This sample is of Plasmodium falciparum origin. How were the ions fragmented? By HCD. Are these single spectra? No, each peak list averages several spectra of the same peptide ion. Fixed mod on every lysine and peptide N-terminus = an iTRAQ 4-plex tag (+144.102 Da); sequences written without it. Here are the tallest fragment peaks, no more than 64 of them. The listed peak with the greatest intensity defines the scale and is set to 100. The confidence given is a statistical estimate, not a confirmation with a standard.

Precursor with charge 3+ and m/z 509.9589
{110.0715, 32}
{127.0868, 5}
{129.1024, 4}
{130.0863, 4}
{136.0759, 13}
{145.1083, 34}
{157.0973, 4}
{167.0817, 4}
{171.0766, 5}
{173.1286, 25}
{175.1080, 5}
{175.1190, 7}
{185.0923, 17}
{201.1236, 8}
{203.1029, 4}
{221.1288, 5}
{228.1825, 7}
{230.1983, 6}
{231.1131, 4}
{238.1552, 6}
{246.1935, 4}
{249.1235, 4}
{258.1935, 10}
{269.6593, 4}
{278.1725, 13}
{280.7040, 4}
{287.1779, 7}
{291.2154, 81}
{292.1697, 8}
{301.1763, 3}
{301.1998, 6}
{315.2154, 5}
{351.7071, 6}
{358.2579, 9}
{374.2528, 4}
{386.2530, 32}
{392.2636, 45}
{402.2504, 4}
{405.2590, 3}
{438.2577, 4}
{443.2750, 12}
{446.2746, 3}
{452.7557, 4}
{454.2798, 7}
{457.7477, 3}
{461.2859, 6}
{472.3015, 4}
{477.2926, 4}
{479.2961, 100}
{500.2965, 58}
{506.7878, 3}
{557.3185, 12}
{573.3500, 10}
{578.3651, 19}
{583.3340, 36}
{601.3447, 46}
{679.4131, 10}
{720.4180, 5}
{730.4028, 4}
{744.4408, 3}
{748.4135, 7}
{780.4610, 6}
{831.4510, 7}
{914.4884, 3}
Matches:
- LGANTFTTVSTK, 99%
Chemical formula: C62[13C]6H114N16[15N]2O21; Theoretical neutral mass: 1526.8548 Da; Explained intensity: 75%; Stretches of unproven order: none
Annotated peaks: y3 at 479.30 | y1 at 291.22 | b4 at 500.30 | b5 at 601.34 | y2 at 392.26 | b5-H2O at 583.33 | intact tag at 145.11 | b3 at 386.25 | TV-CO internal at 173.13 | y4 at 578.37 | TT-H2O internal at 185.09 | y5 at 679.41 | b1 at 258.19 | a5 at 573.35 | a3 at 358.26 | TV internal at 201.12 | b7-H2O at 831.45 | b6 at 748.41 | a1 at 230.20 | y6 at 780.46 | y3-H2O at 461.29 | a6 at 720.42 | b2 at 315.22 | TF-CO internal at 221.13 | TT-CO internal at 175.11 | TF-H2O internal at 231.11 | y2-H2O at 374.25 | a4 at 472.30 | TT internal at 203.10 | b6-H2O at 730.40 | TF internal at 249.12